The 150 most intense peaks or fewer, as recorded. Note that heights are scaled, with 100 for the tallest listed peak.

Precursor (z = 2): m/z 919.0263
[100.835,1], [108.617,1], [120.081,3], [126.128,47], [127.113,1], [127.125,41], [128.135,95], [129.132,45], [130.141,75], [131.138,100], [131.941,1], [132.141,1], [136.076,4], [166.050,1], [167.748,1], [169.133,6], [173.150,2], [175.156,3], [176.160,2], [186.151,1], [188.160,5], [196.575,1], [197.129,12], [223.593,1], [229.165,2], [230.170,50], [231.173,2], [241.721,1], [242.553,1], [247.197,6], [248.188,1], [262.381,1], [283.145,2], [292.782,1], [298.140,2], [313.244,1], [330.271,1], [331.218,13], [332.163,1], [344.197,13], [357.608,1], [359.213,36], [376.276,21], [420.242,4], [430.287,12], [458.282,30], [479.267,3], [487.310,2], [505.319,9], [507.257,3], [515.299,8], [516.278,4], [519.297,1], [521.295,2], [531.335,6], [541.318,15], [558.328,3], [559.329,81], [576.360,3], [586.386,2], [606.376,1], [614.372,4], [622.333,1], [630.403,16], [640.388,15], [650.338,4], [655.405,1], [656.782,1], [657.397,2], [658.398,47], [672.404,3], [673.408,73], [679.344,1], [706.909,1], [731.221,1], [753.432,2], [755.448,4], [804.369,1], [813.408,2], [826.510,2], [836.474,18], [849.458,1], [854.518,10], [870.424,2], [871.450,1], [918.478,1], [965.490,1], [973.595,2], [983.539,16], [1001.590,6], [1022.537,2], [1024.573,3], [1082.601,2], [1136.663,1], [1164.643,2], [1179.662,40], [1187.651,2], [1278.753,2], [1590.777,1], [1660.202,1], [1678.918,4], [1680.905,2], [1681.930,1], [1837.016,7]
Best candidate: (tmt)-EVTVPVFYPAEK(tmt)
Conf.: 99%
Molecular formula: C82[13C]8H139N15[15N]2O23; Calculated monoisotopic mass: 1836.0439 Da; Mass error: -3.2 ppm; Cleavages seen: 11 of 11; Protein: Cell surface glycoprotein MUC18 (Mcam, Q8R2Y2); Location: 242-253; Protein's organism: Mus musculus; Observed mass: 1836.038 Da; Stretches of unproven order: none
Marked peaks: {"120.081": "F immonium", "126.128": "tag reporter", "127.125": "tag reporter", "128.135": "tag reporter", "129.132": "tag reporter", "130.141": "tag reporter", "131.138": "tag reporter", "132.141": "tag reporter isotope", "136.076": "Y immonium", "169.133": "internal-VP-CO", "197.129": "internal-VP", "230.170": "intact tag", "231.173": "intact tag isotope", "298.140": "internal-PAE", "331.218": "a1", "332.163": "internal-YPA", "344.197": "internal-PVF", "359.213": "b1", "376.276": "y1", "430.287": "a2", "458.282": "b2", "487.310": "y2-H2O", "505.319": "y2", "531.335": "a3", "541.318": "b3-H2O", "559.329": "b3", "576.360": "y3", "630.403": "a4", "640.388": "b4-H2O", "655.405": "y4-H2O", "658.398": "b4", "673.408": "y4", "755.448": "b5", "836.474": "y5", "854.518": "b6", "973.595": "a7", "983.539": "y6", "1001.590": "b7", "1082.601": "y7", "1136.663": "a8", "1164.643": "b8", "1179.662": "y8"}

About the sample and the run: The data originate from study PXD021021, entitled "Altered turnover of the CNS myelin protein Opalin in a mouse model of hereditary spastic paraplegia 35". The sample was obtained from Mus musculus. Conditions of this sample: material: brain myelin; mixed conditions: wild type and FA2H knockout at 6, 13 and 17 months. The enzyme used for digestion was trypsin. Acquisition was done on LTQ Orbitrap Velos. Fragment peaks have been charge-reduced to 1+ wherever their charge could be determined.